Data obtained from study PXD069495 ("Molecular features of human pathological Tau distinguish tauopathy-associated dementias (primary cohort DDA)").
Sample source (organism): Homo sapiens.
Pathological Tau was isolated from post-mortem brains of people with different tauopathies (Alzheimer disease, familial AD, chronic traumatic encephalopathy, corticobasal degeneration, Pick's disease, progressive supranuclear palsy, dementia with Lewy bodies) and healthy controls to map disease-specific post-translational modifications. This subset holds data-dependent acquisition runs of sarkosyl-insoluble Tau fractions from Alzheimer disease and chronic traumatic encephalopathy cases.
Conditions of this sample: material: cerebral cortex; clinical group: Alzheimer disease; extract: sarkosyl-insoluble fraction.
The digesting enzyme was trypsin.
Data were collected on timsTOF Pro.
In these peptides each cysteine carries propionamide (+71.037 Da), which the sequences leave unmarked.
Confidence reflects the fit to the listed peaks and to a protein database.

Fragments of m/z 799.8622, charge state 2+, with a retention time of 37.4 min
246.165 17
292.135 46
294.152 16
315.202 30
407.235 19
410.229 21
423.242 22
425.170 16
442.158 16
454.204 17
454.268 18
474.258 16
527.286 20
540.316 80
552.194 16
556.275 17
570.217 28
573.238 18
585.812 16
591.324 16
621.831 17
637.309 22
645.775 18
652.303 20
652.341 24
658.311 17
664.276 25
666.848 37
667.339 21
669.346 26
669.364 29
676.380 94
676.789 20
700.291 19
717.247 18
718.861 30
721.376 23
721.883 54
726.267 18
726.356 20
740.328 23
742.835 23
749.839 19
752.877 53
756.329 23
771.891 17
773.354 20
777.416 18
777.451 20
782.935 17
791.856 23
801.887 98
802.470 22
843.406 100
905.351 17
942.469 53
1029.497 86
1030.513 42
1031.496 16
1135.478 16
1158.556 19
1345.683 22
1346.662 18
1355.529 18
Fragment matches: y3 = 315.202, y6 = 540.316, y7 = 669.364, y8 = 843.406, y9 = 942.469, y10 = 1029.497, b3 = 442.158, b4 = 570.217, b6 = 756.329, y7-NH3 = 652.341, y12-NH3 2+ = 652.303
Proposed peptides:
  YDYQSVCEPGAAPK (near certain)
Monoisotopic mass: 1597.7083 Da | Precursor mass error: +1.0 ppm | Bond coverage: 7 of 13 | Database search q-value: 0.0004 | Precursor neutral mass: 1597.710 Da | Cleavage: one end was not made by the enzyme | Stretches of unproven order: Y1-Y3, P9-A11, A12-K14